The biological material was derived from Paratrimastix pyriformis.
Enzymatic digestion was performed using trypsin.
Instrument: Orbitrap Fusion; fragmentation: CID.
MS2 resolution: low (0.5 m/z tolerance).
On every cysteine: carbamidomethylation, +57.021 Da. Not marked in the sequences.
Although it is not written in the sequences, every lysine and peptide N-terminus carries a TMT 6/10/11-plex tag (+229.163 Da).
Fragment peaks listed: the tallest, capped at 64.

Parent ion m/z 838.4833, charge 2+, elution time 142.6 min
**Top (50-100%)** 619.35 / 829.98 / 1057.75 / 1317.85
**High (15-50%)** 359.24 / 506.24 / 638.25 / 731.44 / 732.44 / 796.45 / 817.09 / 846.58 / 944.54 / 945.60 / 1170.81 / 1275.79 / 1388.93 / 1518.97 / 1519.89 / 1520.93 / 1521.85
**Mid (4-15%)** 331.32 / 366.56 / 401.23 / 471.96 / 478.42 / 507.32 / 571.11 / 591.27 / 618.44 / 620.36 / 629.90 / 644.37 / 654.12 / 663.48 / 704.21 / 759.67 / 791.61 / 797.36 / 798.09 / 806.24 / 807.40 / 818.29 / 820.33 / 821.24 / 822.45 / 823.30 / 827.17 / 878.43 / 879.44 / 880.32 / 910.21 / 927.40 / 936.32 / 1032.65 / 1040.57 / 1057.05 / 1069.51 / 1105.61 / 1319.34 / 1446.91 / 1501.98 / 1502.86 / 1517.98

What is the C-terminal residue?
R (arginine).

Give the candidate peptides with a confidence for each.
EFLLNVSNELLR
P(correct): 99%

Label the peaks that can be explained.
mz,ion
619.35,b3
1317.85,y11
1057.75,y9
944.54,y8
1170.81,y10
1275.79,b9
732.44,b4
359.24,b1
846.58,b5
731.44,y6
506.24,b2
1388.93,b10
591.27,a3
331.32,a1
644.37,y5
1501.98,b11
401.23,y3
478.42,a2
1032.65,b7
927.40,b6-H2O or y8-NH3
620.36,b3 13C
366.56,y6^2
507.32,b2 13C
1502.86,b11 13C
1040.57,y9-NH3